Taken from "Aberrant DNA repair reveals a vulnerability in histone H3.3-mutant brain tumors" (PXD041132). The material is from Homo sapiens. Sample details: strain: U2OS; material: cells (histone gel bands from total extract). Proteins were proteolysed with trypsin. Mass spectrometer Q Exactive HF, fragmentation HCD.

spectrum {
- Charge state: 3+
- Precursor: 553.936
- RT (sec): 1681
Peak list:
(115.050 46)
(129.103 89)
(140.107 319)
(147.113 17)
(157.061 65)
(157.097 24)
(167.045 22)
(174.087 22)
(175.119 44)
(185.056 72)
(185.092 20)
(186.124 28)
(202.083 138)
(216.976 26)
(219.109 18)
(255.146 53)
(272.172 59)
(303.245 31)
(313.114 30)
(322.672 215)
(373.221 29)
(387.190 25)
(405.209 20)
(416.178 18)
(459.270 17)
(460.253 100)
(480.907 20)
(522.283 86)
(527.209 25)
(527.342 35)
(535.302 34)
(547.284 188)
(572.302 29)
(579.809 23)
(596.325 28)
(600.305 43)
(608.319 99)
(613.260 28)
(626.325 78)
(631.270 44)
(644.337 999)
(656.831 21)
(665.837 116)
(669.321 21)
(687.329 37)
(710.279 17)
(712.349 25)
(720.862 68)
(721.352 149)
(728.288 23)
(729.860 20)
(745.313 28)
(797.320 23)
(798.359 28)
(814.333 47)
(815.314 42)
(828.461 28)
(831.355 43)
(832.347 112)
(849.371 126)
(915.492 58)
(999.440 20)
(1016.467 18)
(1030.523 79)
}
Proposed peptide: SNQNGKDSK[Carbamidomethyl]PSSTPR
Probability correct: 80%
Next best: SNQNGK[Carbamidomethyl]DSKPSSTPR, probability 5%
Positional isomers that this scan does not fully resolve.
Source protein: Nucleophosmin (NPM1, P06748)
Protein's organism: Homo sapiens
Observed mass: 1658.786 Da
Peak annotations (first sequence): 157.097 int(PS-CO) | 174.087 a2 | 175.119 y1 | 185.056 b2-NH3 | 185.092 int(PS) | 186.124 int(GK) | 202.083 b2 | 255.146 y2-NH3 | 272.172 y2 | 313.114 b3-NH3 | 322.672 y6(2+) | 373.221 y3 | 416.178 b8(2+) | 460.253 y4 | 547.284 y5 | 600.305 y11-NH3(2+) | 626.325 y6-H2O | 644.337 y6 | 656.831 y12-H2O(2+) | 665.837 y12(2+) | 720.862 y13-H2O(2+) | 721.352 y13-NH3(2+) | 729.860 y13(2+) | 814.333 b8-NH3 | 831.355 b8 | 999.440 b9-NH3 | 1016.467 b9